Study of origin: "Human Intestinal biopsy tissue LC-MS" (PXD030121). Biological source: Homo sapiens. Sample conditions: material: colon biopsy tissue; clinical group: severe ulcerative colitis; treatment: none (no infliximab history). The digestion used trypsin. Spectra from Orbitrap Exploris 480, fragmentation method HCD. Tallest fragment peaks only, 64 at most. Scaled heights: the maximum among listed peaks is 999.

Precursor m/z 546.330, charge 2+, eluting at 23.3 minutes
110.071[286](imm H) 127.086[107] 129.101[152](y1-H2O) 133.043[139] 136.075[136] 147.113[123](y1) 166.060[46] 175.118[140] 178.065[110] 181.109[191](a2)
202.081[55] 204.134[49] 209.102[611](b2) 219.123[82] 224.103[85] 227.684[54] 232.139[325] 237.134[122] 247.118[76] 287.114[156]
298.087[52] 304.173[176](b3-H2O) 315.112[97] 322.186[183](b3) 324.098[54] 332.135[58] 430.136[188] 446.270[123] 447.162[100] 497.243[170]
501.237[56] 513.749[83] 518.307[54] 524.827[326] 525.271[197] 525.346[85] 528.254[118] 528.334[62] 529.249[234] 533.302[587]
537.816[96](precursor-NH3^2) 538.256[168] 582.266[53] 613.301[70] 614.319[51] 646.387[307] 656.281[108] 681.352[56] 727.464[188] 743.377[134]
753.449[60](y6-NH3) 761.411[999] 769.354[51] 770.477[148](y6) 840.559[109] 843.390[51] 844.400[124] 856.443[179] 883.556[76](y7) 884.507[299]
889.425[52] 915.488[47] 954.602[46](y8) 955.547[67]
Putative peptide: HAIPIIK[Carbamyl]EK [0.90]
Chemical formula: C50H86N14O13 | Theoretical neutral mass: 1090.6499 Da | Share of listed intensity explained: 22% | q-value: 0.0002 | Residues the ladder does not order: P4-E8